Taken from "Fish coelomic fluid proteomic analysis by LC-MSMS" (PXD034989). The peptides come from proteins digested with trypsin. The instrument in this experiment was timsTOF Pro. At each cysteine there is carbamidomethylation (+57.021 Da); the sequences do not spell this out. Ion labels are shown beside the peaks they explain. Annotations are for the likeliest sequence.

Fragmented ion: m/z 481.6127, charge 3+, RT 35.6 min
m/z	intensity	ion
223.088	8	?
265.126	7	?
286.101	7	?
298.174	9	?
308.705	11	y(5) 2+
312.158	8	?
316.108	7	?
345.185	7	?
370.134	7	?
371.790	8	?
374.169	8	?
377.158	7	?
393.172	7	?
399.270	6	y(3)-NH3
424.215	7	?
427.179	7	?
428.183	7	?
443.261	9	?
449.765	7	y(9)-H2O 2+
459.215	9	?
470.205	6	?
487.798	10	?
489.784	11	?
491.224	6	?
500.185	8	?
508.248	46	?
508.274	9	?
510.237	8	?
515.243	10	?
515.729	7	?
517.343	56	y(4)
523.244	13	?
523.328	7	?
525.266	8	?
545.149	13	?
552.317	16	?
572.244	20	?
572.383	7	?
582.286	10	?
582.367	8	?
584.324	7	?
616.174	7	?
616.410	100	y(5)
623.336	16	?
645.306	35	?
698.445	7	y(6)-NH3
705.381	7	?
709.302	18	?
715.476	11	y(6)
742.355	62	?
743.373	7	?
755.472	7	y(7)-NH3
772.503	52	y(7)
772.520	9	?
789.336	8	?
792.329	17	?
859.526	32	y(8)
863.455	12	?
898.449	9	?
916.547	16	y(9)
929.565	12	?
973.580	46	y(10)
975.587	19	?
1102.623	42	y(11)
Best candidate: VQIEGGSGVVTLKR
Estimated probability: 0.99
Modifications: none; Bonds covered: 8 of 13; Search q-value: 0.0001; Protein: Complement C3-like (LOC116042833, A0A8C9WYS2); Position in protein: 297-310; Order not fixed by the main ion series: V1-I3, T11-R14